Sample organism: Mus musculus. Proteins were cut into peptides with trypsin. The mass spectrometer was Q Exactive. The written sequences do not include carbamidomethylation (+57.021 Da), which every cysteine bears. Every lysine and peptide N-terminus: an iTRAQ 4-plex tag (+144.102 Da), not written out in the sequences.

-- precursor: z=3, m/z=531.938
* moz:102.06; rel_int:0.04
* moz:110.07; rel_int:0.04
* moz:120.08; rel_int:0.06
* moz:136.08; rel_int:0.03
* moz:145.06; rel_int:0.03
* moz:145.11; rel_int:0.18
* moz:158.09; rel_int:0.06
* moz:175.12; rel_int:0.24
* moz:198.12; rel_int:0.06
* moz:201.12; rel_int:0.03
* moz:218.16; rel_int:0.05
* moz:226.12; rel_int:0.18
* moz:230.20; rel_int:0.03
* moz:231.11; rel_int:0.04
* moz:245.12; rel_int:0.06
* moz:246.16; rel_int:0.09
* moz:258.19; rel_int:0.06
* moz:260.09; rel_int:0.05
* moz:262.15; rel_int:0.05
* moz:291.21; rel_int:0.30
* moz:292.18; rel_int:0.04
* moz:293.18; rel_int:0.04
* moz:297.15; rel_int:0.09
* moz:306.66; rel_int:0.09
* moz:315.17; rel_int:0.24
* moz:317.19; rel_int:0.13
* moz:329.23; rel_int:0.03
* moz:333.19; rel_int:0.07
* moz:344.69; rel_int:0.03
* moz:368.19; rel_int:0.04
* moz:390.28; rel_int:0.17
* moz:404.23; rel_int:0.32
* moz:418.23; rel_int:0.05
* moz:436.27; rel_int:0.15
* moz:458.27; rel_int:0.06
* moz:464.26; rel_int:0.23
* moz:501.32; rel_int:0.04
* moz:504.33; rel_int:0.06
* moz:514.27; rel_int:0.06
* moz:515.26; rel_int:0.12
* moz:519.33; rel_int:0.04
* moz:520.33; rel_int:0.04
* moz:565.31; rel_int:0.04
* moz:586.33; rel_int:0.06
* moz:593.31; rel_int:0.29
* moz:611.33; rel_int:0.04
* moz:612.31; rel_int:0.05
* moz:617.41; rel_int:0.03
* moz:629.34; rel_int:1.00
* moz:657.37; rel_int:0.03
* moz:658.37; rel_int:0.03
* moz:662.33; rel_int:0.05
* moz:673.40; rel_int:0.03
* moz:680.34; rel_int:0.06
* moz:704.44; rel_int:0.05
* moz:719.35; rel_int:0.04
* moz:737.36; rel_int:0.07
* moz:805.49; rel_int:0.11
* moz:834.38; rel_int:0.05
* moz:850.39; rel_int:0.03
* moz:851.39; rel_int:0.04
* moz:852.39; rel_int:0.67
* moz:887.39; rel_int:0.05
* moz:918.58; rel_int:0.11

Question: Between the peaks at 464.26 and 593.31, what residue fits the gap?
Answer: Difference 129.05, in line with glutamate (E) (residue mass 129.04).

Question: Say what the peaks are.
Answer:
175.12	y1 +R
262.15	y2 +S
333.19	y3 +A
404.23	y4 +A
629.34	y6 +PQ
315.17	y6++
246.16	b1 +T
317.19	b2 +A
464.26	b3 +F
593.31	b4 +E
680.34	b5 +S
737.36	b6 +G
852.39	b7 +D
158.09	y1-NH3
245.12	y2-NH3
514.27	y5-H2O
515.26	y5-NH3
611.33	y6-H2O
612.31	y6-NH3
306.66	y6-NH3++
662.33	b5-H2O
719.35	b6-H2O
834.38	b7-H2O
218.16	a1
436.27	a3
565.31	a4
145.06	int(SG)
198.12	int(PQ-CO)
226.12	int(PQ)
260.09	int(SGD)
297.15	int(PQA)
368.19	int(PQAA)
102.06	imm(E)
120.08	imm(F)
145.11	intact tag

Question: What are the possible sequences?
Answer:
- TAFESGDIPQAASR [99%]

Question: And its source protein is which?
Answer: Interferon-inducible GTPase 5 (Irgc, Q8C262), residues 27 to 40.